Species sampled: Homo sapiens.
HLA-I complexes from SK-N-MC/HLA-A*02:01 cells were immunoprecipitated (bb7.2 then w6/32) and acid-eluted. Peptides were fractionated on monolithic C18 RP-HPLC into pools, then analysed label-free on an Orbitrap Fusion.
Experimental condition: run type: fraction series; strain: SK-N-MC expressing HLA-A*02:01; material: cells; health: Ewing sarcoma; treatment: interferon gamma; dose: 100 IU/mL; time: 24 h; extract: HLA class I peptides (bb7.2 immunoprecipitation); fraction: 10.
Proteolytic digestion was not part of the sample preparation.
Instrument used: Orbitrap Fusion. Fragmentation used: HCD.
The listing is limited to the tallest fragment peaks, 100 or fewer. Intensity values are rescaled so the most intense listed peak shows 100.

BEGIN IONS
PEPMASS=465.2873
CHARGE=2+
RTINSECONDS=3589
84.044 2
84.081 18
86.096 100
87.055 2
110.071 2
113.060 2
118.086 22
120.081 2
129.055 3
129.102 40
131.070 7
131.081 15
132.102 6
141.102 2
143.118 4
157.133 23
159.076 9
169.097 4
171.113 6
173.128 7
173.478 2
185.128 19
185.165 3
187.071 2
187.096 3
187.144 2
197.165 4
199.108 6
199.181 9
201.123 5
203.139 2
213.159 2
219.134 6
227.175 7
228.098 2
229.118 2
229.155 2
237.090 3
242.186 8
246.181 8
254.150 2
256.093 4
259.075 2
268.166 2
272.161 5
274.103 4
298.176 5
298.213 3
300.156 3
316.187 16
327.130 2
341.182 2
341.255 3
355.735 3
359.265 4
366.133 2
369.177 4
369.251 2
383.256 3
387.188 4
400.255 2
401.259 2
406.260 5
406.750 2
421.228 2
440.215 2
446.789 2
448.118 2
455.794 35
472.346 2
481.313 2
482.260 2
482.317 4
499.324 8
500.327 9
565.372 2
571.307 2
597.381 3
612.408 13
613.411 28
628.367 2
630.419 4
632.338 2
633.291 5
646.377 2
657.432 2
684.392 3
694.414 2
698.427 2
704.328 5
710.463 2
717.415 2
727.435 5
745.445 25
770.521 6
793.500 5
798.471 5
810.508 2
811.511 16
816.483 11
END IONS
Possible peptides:
#1 LADGTILKV - near certain, 99%
Chemical formula: C42H76N10O13 | Error: +0.8 ppm | Cleavages seen: 7 of 8 | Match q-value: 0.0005 | Measured neutral mass: 928.560 Da | Order not shown by the fragments: G4-T5
Labelled peaks:
imm. K-NH3: 84.08
imm. L/I: 86.10
y1: 118.09
a2: 157.13
b2: 185.13
y2-NH3: 229.16
y2: 246.18
int(DGT-H2O): 256.09
a3: 272.16
int(DGT): 274.10
b3: 300.16
y3-H2O: 341.26
y3: 359.27
int(DGTI): 387.19
b8^2: 406.75
b5-H2O: 440.22
y4: 472.35
b6: 571.31
y6-H2O: 612.41
y6: 630.42
b7: 684.39
y7-H2O: 727.44
y7: 745.45
y8-H2O: 798.47
y8: 816.48